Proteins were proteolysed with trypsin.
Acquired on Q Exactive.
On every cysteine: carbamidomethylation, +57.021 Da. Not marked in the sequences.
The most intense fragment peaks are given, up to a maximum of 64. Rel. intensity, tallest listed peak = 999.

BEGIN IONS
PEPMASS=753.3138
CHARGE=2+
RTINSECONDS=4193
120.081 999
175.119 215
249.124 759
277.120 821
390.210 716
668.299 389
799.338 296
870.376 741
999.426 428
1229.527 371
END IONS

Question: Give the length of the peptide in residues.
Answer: Residue count: 12.

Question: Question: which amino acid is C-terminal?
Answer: Arginine, written R.

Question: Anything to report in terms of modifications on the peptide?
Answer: No modifications to list.

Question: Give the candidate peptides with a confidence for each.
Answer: FETEEAMYDSQR
Confidence in the match: secure, 99%
Not ruled out: none

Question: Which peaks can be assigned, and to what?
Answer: 120.08 Imm-F, 277.12 b2, 249.12 a2, 870.38 y7, 390.21 y3, 999.43 y8, 668.30 y5, 799.34 y6, 175.12 y1

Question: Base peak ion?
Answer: m/z 120.081 is labelled Imm-F, which refers to the immonium ion of phenylalanine.

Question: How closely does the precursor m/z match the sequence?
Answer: m/z (calc) = 753.3143; error = -0.6 ppm.

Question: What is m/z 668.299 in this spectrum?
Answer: Peak at m/z 668.299, assigned y5: the last 5 residues (YDSQR), charge 1+.

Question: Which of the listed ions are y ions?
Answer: y1, y3, y5, y6, y7 and y8.